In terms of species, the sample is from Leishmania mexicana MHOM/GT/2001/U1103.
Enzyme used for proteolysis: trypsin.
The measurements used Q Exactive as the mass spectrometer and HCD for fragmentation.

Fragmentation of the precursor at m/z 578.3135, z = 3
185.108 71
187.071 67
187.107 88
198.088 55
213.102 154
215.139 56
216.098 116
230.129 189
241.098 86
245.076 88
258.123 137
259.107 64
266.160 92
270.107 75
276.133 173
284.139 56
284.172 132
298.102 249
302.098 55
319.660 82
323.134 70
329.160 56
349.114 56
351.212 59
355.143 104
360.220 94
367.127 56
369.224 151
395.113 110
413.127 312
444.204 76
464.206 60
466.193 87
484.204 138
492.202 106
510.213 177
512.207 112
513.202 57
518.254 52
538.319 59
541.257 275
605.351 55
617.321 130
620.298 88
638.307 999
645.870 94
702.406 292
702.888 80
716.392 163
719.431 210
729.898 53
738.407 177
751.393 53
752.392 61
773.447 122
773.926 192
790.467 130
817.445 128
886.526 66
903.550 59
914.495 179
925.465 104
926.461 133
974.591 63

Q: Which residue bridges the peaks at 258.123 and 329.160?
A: Between the peaks lies a gap of 71.037, matching alanine (A), for which the residue mass is 71.037.

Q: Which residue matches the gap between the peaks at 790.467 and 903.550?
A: For a gap of 113.083, the match is leucine or isoleucine (L/I), with residue mass 113.084.

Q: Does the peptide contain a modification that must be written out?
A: No, there is none to report.

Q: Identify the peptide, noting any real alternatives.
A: WAANTNTALAPPRPPR
Posterior probability: 0.99

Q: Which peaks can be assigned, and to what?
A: 369.224 y_3 | 719.431 y_6 | 360.220 y_6++ | 790.467 y_7 | 903.550 y_8 | 974.591 y_9 | 538.319 y_10++ | 645.870 y_12++ | 702.888 y_13++ | 738.407 y_14++ | 773.926 y_15++ | 258.123 b_2 | 329.160 b_3 | 351.212 y_3-H2O | 605.351 y_5-NH3 | 702.406 y_6-NH3 | 773.447 y_7-NH3 | 886.526 y_8-NH3 | 729.898 y_14-NH3++ | 230.129 a_2
Another precursor seems to contribute: EGEDVFQSSLPPC(+57.02)HK, charge 3, m/z 577.27; its peaks: 187.071 b_2 | 284.172 y_2 | 444.204 y_3 | 541.257 y_4 | 638.307 y_5 | 751.393 y_6